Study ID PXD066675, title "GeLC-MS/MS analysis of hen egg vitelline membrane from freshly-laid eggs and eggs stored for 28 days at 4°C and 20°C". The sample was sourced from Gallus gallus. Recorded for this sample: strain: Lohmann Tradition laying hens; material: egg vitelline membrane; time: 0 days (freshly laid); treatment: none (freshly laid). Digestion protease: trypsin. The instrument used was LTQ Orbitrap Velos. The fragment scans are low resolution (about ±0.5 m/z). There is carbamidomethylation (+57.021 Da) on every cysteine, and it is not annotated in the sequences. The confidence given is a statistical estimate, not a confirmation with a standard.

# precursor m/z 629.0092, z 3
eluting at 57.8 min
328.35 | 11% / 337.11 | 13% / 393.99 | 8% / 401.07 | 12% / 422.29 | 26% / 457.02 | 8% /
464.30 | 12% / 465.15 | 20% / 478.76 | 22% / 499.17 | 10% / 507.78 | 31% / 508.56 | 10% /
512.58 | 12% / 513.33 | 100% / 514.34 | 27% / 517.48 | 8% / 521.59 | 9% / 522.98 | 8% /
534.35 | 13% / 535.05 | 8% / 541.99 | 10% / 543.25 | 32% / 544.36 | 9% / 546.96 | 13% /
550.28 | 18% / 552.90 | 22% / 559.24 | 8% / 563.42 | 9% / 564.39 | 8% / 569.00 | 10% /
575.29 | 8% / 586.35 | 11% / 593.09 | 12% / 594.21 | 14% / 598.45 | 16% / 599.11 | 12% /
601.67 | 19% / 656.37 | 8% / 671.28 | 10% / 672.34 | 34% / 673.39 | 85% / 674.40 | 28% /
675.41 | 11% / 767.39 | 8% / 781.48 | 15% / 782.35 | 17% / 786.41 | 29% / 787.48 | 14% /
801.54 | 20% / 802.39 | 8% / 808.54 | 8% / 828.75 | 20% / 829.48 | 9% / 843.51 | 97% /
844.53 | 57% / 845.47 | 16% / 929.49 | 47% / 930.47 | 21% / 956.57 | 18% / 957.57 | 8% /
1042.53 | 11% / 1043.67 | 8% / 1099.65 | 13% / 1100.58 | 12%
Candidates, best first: {"IRCLEEQLGLCPLKR": "almost certain"}
PTMs: only the fixed ones | Molecular formula: C80H141N25O23S2 | Bonds covered: 8 of 14 | Precursor neutral mass: 1884.006 Da | Order taken from the database: I1-R2, C3-E5, P12-R15
Peak labels:
- y6++, 393.99
- y7++, 422.29
- b7++, 465.15
- y8++, 478.76
- y4, 513.33
- y4 isotope, 514.34
- b4 or y9++, 543.25
- b9++, 550.28
- y5-NH3, 656.37
- b5, 672.34
- y5, 673.39
- y5 isotope, 674.40
- y6, 786.41
- y6 isotope, 787.48
- b6, 801.54
- b6 isotope, 802.39
- y13++, 808.54
- y7, 843.51
- y7 isotope, 844.53
- b7, 929.49
- b7 isotope, 930.47
- y8, 956.57
- y8 isotope, 957.57
- b8, 1042.53
- b8 isotope, 1043.67
- b9, 1099.65